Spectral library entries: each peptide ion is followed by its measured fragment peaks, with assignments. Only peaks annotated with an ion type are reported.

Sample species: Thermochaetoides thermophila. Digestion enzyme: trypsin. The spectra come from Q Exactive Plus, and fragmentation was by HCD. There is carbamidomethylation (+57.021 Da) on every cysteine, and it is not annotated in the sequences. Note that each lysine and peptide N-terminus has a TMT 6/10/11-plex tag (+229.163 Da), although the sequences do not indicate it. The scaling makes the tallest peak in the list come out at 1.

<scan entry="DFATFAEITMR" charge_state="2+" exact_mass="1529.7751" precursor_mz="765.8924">
<x>1186.59 1039.52 1011.50 968.48 882.45 811.42 756.89 664.35 563.30 520.29 345.20 230.17 175.12 120.08</x>
<RelativeIntensity>0.47 0.19 0.60 0.19 0.26 0.19 0.14 0.16 0.20 0.28 0.37 0.57 0.31 1.00</RelativeIntensity>
<ion>"y10" "y9" "b7" "y8" "b6" "b5" "precursor-H2O++" "b4" "b3" "y4" "b1" "whole tag" "y1" "immonium F"</ion>
</scan>
Certainty: 99%

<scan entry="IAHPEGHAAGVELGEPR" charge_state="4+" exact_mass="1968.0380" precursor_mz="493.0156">
<x>856.45 834.47 777.44 700.36 699.87 682.35 635.35 585.81 571.32 557.30 551.35 523.35 521.78 486.27 458.23 417.74 414.29 390.88 371.87 348.19 343.25 324.51 276.18 272.17 255.14 230.17 187.07 175.12 110.07 102.05</x>
<RelativeIntensity>0.17 0.11 0.10 0.73 0.19 0.14 0.18 0.99 0.67 0.37 0.48 0.10 0.52 1.00 0.88 0.10 0.27 0.33 0.09 0.15 0.07 0.24 0.06 0.92 0.26 0.06 0.07 0.11 0.23 0.09</RelativeIntensity>
<ion>"y8" "b6" "b5" "y6" "b12++" "y6-H2O" "b11++" "b10++" "y5" "b9++" "b3" "a3" "b8++" "b7++" "y4" "b6++" "b2" "b10+++" "b9+++" "b8+++" "b1" "b7+++" "b3++" "y2" "y2-NH3" "whole tag" "internal EG" "y1" "immonium H" "immonium E"</ion>
</scan>
Certainty: 99%

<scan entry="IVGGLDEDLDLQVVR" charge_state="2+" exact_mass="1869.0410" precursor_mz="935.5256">
<x>1527.80 1428.73 1371.71 1256.65 1201.60 1086.58 1028.55 957.53 927.02 926.52 913.52 842.51 784.48 669.45 614.40 556.36 499.34 442.32 414.33 343.25 315.26 230.17 175.12</x>
<RelativeIntensity>0.43 0.39 0.10 0.56 0.11 0.35 0.45 0.13 0.11 0.07 0.16 0.43 0.34 0.11 0.86 0.27 0.15 0.44 0.08 0.76 0.43 1.00 0.38</RelativeIntensity>
<ion>"y14" "y13" "y12" "b10" "y10" "y9" "b8" "y8" "precursor-NH3++" "precursor-H2O++" "b7" "y7" "b6" "b5" "y5" "b4" "b3" "b2" "a2" "b1" "a1" "whole tag" "y1"</ion>
</scan>
Certainty: 99%

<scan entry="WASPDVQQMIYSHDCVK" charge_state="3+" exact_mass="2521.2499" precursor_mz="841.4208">
<x>1272.62 1141.58 1137.55 1013.53 974.49 887.45 885.46 786.39 750.40 635.38 574.32 444.23 376.27 230.17 159.09 136.08 110.07</x>
<RelativeIntensity>0.24 0.28 0.61 0.39 0.40 0.40 0.51 0.69 0.49 0.31 0.33 0.29 0.49 1.00 0.31 0.24 0.31</RelativeIntensity>
<ion>"b9" "b8" "y7" "b7" "y6" "y5" "b6" "b5" "y4" "y3" "b3" "y5++" "y1" "whole tag" "immonium W" "immonium Y" "immonium H"</ion>
</scan>
Certainty: 99%